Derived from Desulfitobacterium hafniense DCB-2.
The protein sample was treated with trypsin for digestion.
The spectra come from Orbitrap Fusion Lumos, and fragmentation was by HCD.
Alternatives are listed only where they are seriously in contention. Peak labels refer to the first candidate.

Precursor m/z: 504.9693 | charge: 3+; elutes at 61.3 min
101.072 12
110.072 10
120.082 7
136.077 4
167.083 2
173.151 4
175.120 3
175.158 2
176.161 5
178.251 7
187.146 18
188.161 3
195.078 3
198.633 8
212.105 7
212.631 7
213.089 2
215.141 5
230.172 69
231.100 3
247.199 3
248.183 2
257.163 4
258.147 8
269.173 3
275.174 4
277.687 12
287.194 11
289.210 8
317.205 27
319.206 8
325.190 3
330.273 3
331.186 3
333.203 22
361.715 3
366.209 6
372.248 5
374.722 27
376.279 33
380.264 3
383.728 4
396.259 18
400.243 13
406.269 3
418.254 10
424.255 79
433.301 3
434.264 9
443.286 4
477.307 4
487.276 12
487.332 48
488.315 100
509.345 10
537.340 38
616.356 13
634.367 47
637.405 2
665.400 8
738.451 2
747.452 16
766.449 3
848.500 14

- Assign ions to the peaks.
  376.279 = y1; 634.367 = y3; 747.452 = y4; 848.500 = y5; 287.194 = b1; 424.255 = b2; 212.631 = b2²⁺; 537.340 = b3; 269.173 = b3²⁺; 665.400 = b4; 333.203 = b4²⁺; 766.449 = b5; 383.728 = b5²⁺; 616.356 = y3-H2O; 374.722 = b5-H2O²⁺; 396.259 = a2; 509.345 = a3; 637.405 = a4; 738.451 = a5; 187.146 = int. TI-CO; 215.141 = int. TI; 101.072 = imm(Q); 110.072 = imm(H); 230.172 = tag ion

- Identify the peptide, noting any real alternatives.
  [TMT6plex]-GHLQTIEEK[TMT6plex] (prob. 99%)

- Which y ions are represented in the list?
  y1, y3, y4 and y5.

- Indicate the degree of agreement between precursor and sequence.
  The expected m/z is 504.9644, making the error +9.7 ppm.